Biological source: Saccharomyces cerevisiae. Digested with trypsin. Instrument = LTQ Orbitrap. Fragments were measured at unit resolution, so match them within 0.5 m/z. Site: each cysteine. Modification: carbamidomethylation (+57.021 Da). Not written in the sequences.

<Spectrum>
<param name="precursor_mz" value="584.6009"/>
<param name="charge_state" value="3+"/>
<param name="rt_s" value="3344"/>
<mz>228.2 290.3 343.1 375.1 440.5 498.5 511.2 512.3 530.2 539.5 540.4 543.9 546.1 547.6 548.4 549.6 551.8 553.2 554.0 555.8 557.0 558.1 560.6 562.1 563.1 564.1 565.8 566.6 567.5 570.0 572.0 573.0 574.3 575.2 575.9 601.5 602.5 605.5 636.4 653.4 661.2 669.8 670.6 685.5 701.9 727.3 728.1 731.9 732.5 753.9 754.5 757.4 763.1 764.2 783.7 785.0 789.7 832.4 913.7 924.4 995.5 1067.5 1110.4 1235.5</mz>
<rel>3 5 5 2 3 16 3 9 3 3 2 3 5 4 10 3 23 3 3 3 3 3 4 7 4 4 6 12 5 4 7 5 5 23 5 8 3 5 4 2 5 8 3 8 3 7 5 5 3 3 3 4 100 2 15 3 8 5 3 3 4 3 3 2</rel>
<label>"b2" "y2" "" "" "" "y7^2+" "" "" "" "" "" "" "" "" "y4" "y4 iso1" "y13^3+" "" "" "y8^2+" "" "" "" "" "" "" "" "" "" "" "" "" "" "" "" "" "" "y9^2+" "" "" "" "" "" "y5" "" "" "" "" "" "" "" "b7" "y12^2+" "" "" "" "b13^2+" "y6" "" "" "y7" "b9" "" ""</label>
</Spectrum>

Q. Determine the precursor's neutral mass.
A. The expression (m/z − 1.00728) × 3 evaluates to 1750.781 Da.

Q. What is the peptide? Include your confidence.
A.
* VKADEVDYFHEEDR (prob. 0.99)

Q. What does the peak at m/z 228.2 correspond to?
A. The signal at m/z 228.2 corresponds to b2, namely the first 2 residues (VK), charge 1+.

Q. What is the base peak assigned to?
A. m/z: 763.1 | Ion: y12^2+ | Description: the last 12 residues (ADEVDYFHEEDR), charge 2+

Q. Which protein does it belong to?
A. Protein BCP1 (BCP1, Q06338), residues 226 to 239.

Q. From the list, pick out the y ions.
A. y2, y4, y5, y6, y7, y8, y9, y12 and y13.